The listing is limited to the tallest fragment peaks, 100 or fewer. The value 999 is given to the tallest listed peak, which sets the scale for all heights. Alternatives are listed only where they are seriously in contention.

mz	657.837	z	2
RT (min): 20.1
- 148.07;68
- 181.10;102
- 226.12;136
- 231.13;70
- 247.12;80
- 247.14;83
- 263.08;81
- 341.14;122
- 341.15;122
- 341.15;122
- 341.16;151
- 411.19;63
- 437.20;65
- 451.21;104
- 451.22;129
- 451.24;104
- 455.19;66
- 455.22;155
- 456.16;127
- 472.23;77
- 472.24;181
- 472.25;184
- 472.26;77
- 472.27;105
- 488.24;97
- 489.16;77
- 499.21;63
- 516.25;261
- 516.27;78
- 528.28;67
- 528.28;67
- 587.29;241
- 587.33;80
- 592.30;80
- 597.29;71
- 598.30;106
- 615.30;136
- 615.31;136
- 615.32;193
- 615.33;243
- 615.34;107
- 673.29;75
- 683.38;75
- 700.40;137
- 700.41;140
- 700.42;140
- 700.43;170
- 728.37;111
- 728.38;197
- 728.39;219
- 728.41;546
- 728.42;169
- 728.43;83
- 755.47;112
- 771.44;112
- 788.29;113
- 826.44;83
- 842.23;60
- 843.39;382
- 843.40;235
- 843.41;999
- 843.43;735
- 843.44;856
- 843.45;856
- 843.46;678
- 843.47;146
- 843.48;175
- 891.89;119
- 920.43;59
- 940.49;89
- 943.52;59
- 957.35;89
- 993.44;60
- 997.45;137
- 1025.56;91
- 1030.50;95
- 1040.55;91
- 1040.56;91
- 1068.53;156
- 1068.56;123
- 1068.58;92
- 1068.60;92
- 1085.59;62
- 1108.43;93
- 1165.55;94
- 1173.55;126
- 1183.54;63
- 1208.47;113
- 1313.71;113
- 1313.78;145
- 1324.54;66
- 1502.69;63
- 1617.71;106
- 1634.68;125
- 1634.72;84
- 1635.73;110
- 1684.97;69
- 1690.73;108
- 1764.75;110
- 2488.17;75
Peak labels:
  247.12 y2
  455.22 y4-NH3
  472.24 y4
  488.24 a4
  499.21 b4-NH3
  516.25 b4
  587.29 y5
  592.30 b10(2+)
  597.29 b5-H2O
  598.30 b5-NH3
  615.31 b5
  700.40 a6
  728.39 b6
  843.43 b7
  940.49 b8
  1040.55 a9
  1068.53 b9
  1165.55 b10-H2O
  1183.54 b10
Likeliest peptide: RETEVIDPQDL
Match confidence: 99%
Modified residues: none
Elemental formula: C55H91N15O22
Calculated monoisotopic mass: 1313.6463 Da
Matched intensity: 20%
Cleavages seen: 7 of 10
From protein: Syndecan-4 (SDC4, P31431)
Location: 22-32
Precursor neutral mass: 1313.659 Da
Residues whose order the peaks leave open: R1-E4

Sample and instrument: Source organism: Homo sapiens. Sample conditions: run type: fraction series; strain: IHW09063; material: HLA-homozygous B lymphoblastoid cells; medium: RPMI with 15% fetal bovine serum and sodium pyruvate; extract: HLA-DQ-bound peptides (SPVL3 antibody affinity eluate); fraction: RP-HPLC fraction 20. No enzymatic digestion preceded the measurement of these peptides. MS instrument: TripleTOF 5600.